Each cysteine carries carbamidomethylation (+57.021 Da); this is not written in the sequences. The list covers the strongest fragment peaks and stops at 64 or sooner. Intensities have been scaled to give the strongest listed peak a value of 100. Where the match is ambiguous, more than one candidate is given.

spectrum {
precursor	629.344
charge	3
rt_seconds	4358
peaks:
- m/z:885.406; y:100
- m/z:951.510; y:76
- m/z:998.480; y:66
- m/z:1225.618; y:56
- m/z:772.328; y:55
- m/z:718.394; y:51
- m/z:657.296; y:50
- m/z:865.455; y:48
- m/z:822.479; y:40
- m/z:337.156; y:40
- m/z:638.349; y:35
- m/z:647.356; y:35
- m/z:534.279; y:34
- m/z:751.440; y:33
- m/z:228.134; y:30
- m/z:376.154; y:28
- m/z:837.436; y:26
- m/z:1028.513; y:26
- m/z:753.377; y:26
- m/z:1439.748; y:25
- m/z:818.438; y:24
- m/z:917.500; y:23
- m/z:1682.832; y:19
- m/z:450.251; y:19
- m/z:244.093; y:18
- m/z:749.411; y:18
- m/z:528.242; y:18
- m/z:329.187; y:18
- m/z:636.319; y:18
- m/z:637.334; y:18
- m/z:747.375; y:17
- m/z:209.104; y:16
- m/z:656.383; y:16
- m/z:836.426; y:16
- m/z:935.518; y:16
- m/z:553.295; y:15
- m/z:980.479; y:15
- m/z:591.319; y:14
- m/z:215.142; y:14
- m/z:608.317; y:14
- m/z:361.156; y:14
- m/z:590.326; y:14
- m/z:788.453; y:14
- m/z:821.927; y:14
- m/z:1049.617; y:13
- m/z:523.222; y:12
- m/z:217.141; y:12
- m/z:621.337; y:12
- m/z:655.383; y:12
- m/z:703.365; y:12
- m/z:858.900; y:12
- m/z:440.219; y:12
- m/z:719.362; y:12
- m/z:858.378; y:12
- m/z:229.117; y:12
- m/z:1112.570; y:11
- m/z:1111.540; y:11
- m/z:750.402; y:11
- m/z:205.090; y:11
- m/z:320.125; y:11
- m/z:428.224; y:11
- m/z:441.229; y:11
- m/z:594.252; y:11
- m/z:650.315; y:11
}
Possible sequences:
- AHQLWLSVEALNYTLK (confidence 0.99)
Formula: C88H136N22O24 | Calculated monoisotopic mass: 1885.0098 Da | Intensity explained: 25% | Bond coverage: 10 of 15 | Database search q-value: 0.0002 | Order not shown by the fragments: A1-H2, N12-K16
Marked peaks: y8 at 951.510; y7 at 822.479; b3 at 337.156; y5 at 638.349; y6 at 751.440; b7-H2O at 818.438; b8-H2O at 917.500; b4 at 450.251; b6 at 749.411; b5 at 636.319; b2 at 209.104; b7 at 836.426; b8 at 935.518

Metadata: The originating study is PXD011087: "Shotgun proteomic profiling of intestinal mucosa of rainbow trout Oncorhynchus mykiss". Sample: Oncorhynchus mykiss. Recorded for this sample: material: posterior intestinal mucosa; treatment: mock exposure (sterile tryptic soya broth); time: 3 days post exposure; extract: FASP tryptic digest. The protein sample was treated with trypsin for digestion. These spectra were measured on TripleTOF 5600.